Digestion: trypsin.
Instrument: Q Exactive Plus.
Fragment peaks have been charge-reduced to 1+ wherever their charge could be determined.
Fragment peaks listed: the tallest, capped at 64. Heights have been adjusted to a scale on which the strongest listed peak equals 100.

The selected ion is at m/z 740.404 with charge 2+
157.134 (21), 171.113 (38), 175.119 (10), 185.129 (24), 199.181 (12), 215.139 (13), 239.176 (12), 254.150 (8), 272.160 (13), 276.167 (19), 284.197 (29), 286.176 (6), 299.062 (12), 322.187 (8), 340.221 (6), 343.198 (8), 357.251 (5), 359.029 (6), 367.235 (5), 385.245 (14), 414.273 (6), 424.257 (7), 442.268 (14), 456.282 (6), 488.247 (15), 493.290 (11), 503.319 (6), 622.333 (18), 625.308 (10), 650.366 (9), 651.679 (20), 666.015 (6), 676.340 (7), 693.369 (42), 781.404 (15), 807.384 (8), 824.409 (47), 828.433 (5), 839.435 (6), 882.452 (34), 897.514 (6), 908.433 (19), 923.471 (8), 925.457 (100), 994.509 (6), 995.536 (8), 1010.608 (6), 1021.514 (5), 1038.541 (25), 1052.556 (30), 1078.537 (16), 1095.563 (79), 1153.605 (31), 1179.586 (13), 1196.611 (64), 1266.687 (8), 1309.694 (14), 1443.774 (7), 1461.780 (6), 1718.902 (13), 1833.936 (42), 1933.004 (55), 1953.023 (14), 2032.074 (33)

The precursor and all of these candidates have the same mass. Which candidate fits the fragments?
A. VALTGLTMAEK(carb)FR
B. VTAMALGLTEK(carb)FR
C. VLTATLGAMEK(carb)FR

A (VALTGLTMAEK(carb)FR).

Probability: 90%
Peak labels: 157.13 (int(AL-CO)); 171.11 (b(2)); 175.12 (y(1)); 185.13 (int(AL)); 215.14 (int(LT)); 254.15 (int(LTG-H2O)); 272.16 (int(LTG)); 284.20 (b(3)); 286.18 (int(ALT)); 322.19 (y(2)); 343.20 (int(ALTG)); 357.25 (a(4)); 367.24 (b(4)-H2O); 385.25 (b(4)); 414.27 (a(5)); 424.26 (b(5)-H2O); 442.27 (b(5)); 493.29 (y(3)); 622.33 (y(4)); 676.34 (y(5)-NH3); 693.37 (y(5)); 807.38 (y(6)-NH3); 824.41 (y(6)); 908.43 (y(7)-NH3); 925.46 (y(7)); 1021.51 (y(8)-NH3); 1038.54 (y(8)); 1078.54 (y(9)-NH3); 1095.56 (y(9)); 1179.59 (y(10)-NH3); 1196.61 (y(10)); 1309.69 (y(11))